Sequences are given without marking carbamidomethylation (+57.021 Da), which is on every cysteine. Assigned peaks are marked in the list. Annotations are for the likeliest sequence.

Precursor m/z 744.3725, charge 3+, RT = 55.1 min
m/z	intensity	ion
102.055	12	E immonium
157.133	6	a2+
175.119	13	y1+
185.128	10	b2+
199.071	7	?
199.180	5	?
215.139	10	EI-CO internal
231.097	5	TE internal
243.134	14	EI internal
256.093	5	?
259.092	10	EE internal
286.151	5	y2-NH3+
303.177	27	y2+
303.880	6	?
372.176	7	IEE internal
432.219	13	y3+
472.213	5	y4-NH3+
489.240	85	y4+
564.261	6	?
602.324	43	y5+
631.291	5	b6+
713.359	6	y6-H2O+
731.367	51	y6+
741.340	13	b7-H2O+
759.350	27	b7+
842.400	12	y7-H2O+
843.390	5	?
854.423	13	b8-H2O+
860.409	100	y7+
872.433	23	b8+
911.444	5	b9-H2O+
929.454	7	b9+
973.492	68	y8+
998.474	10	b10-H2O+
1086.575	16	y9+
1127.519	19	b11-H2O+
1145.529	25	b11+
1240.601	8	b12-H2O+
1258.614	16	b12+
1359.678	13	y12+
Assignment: IATETDQIGSEIIEELGEQR
P(correct): 99%
Not ruled out: n/a
Modified residues: none; Molecular formula: C93H155N25O38; Share of listed intensity explained: 95%; From protein: Vesicle transport through interaction with t-SNAREs homolog 1B (VTI1B, Q9UEU0); Protein positions: 152-171

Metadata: Sample source (organism): Homo sapiens. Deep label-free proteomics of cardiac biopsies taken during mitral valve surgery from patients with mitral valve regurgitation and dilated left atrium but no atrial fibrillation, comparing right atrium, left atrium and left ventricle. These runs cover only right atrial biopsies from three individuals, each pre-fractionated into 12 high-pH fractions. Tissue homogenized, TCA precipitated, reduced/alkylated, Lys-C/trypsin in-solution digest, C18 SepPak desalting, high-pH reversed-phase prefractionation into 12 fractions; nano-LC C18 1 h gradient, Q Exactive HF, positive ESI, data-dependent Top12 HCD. Sample conditions: material: right atrium biopsy; clinical group: mitral valve regurgitation; fraction: 9. Proteolysis was carried out with trypsin. Fragmented using HCD.